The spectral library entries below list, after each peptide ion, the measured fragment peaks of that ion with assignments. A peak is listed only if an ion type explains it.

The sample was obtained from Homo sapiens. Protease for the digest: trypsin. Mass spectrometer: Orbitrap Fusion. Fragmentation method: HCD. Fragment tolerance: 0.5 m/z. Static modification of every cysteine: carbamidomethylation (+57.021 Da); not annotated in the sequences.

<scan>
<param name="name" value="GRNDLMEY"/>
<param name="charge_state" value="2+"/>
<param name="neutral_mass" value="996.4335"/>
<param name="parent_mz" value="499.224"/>
<productMz>136.20 182.18 197.18 214.33 293.20 328.27 426.31 443.28 444.25 528.37 539.32 555.43 556.34 557.33 652.39 687.41 688.40 816.39 817.39</productMz>
<relInt>49 84 5 6 59 5 8 77 15 5 6 7 100 31 5 93 39 76 45</relInt>
<ion>"immonium Y" "y1" "b2-NH3" "b2" "y2-H2O" "b3" "b4-NH3" "b4" "b4 iso1" "a5" "b5-NH3" "y4" "b5" "b5 iso1" "y5-H2O" "b6" "b6 iso1" "b7" "b7 iso1"</ion>
</scan>
Estimated probability: 99%

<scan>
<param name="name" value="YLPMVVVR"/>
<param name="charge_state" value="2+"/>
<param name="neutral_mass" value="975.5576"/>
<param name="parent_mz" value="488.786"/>
<productMz>157.18 175.18 249.15 257.17 277.17 350.92 373.27 374.26 472.41 473.43 603.39 700.48 701.43</productMz>
<relInt>4 12 44 4 5 53 8 5 41 9 41 100 49</relInt>
<ion>"y1-H2O" "y1" "a2" "y2-NH3" "b2" "y6(2+)" "y3" "b3" "y4" "y4 iso1" "y5" "y6" "y6 iso1"</ion>
</scan>
Estimated probability: 99%

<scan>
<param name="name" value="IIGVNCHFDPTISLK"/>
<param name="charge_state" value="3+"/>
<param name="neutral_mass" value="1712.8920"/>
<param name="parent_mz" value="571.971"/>
<productMz>120.18 129.17 147.06 199.21 227.25 260.32 347.22 460.28 568.34 609.61 658.44 659.48 666.60 744.65 773.40 784.50 801.20 920.48 921.46 1057.47 1058.44</productMz>
<relInt>12 21 19 69 19 12 26 8 15 11 45 20 24 100 14 9 42 24 14 16 13</relInt>
<ion>"immonium F" "y1-H2O" "y1" "a2" "b2" "y2" "y3" "y4" "b10-H2O(2+)" "y10(2+)" "y6" "y6 iso1" "y11(2+)" "y13(2+)" "y7" "b14(2+)" "y14(2+)" "y8" "y8 iso1" "y9" "y9 iso1"</ion>
</scan>
Estimated probability: 99%